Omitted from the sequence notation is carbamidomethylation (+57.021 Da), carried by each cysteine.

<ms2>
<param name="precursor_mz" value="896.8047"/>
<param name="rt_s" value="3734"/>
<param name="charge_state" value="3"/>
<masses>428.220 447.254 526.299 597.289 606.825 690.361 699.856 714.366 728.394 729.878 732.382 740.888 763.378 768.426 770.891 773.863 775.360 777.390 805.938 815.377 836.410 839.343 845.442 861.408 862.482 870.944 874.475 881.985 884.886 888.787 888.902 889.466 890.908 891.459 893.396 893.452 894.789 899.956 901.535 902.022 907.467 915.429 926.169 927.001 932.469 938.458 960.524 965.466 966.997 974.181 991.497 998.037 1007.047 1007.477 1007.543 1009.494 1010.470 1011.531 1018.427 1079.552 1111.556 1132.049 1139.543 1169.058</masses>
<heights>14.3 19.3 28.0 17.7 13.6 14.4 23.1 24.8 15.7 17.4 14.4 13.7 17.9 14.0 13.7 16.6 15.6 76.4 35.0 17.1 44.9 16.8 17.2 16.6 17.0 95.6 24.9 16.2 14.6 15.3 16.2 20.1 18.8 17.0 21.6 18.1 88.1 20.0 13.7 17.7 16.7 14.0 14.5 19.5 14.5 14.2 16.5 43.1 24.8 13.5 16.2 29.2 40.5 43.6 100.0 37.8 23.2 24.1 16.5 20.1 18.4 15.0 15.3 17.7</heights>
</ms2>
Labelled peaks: 836.410 [y8] | 965.466 [y9 +E] | 874.475 [b8] | 606.825 [b12^2+] | 699.856 [b13^2+ +W] | 805.938 [b15^2+ +VL] | 862.482 [b16^2+ +I] | 927.001 [b17^2+ +E] | 729.878 [y13-H2O^2+] | 740.888 [b14-NH3^2+]
Putative peptide: YRIPVSSAPPGSWVLIEGVDASIM[+15.9949]K, probability 90%
Formula: C122H194N30O36S; Calculated mass: 2687.3993 Da; Cleavages seen: 6 of 24; Observed mass: 2687.392 Da; Order not fixed by the main ion series: Y1-A8, P9-S12, V14-L15, G18-K25

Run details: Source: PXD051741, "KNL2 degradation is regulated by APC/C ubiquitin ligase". organism=Arabidopsis thaliana. Experimental condition: extract: IgG bead affinity purification, in-gel tryptic digest. Enzyme: trypsin. Instrument | maXis.